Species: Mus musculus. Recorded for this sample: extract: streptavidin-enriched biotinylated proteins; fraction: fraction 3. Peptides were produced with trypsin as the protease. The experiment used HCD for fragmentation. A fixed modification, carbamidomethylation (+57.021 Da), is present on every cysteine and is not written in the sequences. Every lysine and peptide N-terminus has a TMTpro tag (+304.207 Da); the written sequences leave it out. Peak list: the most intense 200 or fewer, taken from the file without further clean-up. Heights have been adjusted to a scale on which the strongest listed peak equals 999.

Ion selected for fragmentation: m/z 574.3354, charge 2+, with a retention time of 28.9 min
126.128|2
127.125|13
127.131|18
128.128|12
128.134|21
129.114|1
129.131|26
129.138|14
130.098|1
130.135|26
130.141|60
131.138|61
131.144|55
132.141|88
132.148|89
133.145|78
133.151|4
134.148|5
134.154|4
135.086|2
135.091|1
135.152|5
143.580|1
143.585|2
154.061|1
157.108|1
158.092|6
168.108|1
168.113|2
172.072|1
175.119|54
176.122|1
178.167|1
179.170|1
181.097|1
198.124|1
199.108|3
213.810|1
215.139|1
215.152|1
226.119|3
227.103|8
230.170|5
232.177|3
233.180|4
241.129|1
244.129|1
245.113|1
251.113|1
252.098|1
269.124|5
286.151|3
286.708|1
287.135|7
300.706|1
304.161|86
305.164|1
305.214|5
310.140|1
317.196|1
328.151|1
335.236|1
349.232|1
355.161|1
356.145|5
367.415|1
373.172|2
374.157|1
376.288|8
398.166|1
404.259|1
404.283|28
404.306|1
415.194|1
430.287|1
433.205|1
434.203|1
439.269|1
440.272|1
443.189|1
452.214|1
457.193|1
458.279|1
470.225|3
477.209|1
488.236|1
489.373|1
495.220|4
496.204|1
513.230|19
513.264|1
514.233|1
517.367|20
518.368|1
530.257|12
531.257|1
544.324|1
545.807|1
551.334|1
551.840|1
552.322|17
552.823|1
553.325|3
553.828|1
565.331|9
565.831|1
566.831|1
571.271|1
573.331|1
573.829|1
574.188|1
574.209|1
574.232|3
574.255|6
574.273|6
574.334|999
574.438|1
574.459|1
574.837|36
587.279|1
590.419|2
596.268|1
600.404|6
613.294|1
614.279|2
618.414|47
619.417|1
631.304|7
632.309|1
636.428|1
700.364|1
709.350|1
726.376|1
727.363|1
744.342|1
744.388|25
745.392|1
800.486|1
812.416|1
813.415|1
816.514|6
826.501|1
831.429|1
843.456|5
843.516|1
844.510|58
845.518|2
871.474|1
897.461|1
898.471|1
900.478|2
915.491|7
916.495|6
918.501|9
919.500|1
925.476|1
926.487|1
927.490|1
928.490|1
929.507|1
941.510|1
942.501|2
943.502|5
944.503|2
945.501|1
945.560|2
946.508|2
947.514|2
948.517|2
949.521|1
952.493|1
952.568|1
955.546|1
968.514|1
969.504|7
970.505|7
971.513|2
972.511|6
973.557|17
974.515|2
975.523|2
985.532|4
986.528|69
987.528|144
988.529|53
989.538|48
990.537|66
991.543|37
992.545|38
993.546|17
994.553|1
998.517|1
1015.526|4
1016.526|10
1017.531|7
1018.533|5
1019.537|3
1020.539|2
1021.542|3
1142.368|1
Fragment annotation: 175.119 y1, 304.161 y2, 433.205 y3, 530.257 y4, 631.304 y5, 744.388 y6, 404.283 b1, 517.367 b2, 618.414 b3, 844.510 b5, 973.557 b6, 157.108 y1-H2O, 158.092 y1-NH3, 286.151 y2-H2O, 287.135 y2-NH3, 415.194 y3-H2O, 513.230 y4-NH3, 613.294 y5-H2O, 614.279 y5-NH3, 726.376 y6-H2O, 727.363 y6-NH3, 600.404 b3-H2O, 826.501 b5-H2O, 955.546 b6-H2O, 376.288 a1, 489.373 a2, 590.419 a3, 816.514 a5, 945.560 a6, 565.331 p-H2O++, 574.334 p++, 181.097 int. TP-H2O, 199.108 int. TP, 215.139 int. LT, 227.103 int. PE, 310.140 int. TPE-H2O, 328.151 int. TPE, 356.145 int. PEE, 457.193 int. TPEE, 129.114 immonium R, 305.214 whole tag, 126.128 tag reporter, 127.125 tag reporter, 127.131 tag reporter, 128.128 tag reporter, 128.134 tag reporter, 129.131 tag reporter, 129.138 tag reporter, 130.135 tag reporter, 130.141 tag reporter, 131.138 tag reporter, 131.144 tag reporter, 132.141 tag reporter, 132.148 tag reporter, 133.145 tag reporter, 133.151 tag reporter, 134.148 tag reporter, 134.154 tag reporter, 135.152 tag reporter, 176.122 y1 isotope, 305.164 y2 isotope, 514.233 y4-NH3 isotope, 518.368 b2 isotope, 531.257 y4 isotope, 565.831 p-H2O++ isotope, 574.837 p++ isotope, 619.417 b3 isotope, 632.309 y5 isotope, 745.392 y6 isotope, 845.518 b5 isotope
Likeliest peptide: VLTPEER, 98%
Modifications: only the fixed ones
Explained intensity: 75%
Bond coverage: 6 of 6
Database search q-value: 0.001
From protein: EPM2A-interacting protein 1 (Epm2aip1, Q8VEH5)
Residues: 91-97
Organism: Mus musculus
Order taken from the database: none